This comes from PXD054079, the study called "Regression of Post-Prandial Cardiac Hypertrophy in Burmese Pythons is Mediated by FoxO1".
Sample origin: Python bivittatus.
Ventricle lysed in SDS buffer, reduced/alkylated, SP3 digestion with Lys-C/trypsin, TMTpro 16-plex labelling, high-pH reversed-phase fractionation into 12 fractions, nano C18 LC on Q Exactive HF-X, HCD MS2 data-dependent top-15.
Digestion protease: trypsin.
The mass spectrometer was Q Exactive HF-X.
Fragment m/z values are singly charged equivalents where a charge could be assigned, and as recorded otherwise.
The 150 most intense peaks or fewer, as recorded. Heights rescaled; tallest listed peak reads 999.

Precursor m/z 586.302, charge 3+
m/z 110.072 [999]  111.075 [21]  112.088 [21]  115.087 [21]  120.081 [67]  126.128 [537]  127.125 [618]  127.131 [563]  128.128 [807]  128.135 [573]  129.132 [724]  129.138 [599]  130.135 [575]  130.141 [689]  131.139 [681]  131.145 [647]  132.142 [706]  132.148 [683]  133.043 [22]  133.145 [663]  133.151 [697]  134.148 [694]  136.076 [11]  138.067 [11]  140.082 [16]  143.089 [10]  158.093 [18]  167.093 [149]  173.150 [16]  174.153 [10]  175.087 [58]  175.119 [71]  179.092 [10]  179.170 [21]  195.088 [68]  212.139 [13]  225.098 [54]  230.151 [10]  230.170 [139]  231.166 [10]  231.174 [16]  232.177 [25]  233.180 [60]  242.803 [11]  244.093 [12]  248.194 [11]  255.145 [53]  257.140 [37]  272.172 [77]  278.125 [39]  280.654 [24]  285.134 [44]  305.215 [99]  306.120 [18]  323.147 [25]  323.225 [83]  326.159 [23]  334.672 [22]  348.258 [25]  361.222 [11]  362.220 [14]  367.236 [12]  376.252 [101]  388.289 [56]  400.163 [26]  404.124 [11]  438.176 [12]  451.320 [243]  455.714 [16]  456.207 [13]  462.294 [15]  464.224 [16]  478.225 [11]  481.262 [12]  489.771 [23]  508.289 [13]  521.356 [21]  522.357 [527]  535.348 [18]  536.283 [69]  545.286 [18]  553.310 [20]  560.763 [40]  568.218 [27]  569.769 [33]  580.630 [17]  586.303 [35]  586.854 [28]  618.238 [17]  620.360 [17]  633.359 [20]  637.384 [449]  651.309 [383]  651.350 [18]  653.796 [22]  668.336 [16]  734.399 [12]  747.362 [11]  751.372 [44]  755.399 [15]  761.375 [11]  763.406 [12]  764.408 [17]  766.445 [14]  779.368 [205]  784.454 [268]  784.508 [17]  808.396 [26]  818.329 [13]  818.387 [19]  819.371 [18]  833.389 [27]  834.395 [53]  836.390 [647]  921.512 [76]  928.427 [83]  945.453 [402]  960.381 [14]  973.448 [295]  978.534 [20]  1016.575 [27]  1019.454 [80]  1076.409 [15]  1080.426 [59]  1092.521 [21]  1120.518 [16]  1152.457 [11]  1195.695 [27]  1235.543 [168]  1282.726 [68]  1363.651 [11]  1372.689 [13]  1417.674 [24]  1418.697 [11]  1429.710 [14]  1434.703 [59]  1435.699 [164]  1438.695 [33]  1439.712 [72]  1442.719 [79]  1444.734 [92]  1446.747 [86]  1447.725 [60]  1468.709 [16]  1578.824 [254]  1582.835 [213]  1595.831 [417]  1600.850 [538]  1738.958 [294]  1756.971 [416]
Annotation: 451.320 is y1+; 522.357 is y2+; 637.384 is y3+; 784.454 is y4+; 921.512 is y5+; 978.534 is y6+; 489.771 is y6++; 376.252 is b1+; 536.283 is b2+; 651.309 is b3+; 779.368 is b4+; 836.390 is b5+; 973.448 is b6+; 1120.518 is b7+; 560.763 is b7++; 1235.543 is b8+; 653.796 is b9++; 620.360 is y3-NH3+; 766.445 is y4-H2O+; 481.262 is y6-NH3++; 545.286 is y7-NH3++; 1363.651 is y9-H2O+; 818.387 is b5-H2O+; 819.371 is b5-NH3+; 478.225 is b6-H2O++; 348.258 is a1+; 508.289 is a2+; 751.372 is a4+; 808.396 is a5+; 945.453 is a6+; 1092.521 is a7+; 580.630 is precursor-NH3+++; 586.303 is precursor+++; 167.093 is int(GH-CO); 195.088 is int(GH); 244.093 is int(DQ); 257.140 is int(HF-CO); 285.134 is int(HF); 323.147 is int(QGH); 400.163 is int(HFN(deam)); 404.124 is int(C(cam)DQ); 438.176 is int(DQGH); 110.072 is immonium H; 120.081 is immonium F; 133.043 is immonium C(cam); 305.215 is intact tag; 126.128 is tag reporter; 127.125 is tag reporter; 127.131 is tag reporter; 128.128 is tag reporter; 128.135 is tag reporter; 129.132 is tag reporter; 129.138 is tag reporter; 130.135 is tag reporter; 130.141 is tag reporter; 131.139 is tag reporter; 131.145 is tag reporter; 132.142 is tag reporter; 132.148 is tag reporter; 133.145 is tag reporter; 133.151 is tag reporter; 134.148 is tag reporter; 111.075 is immonium H iso1
Proposed sequence: (tmtpro)-AC(cam)DQGHFN(deam)AK(tmtpro)
Certainty: confident, 99%
Formula: C63[13C]14H119N17[15N]4O23S | Matched intensity: 77% | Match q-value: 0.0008 | Measured neutral mass: 1755.884 Da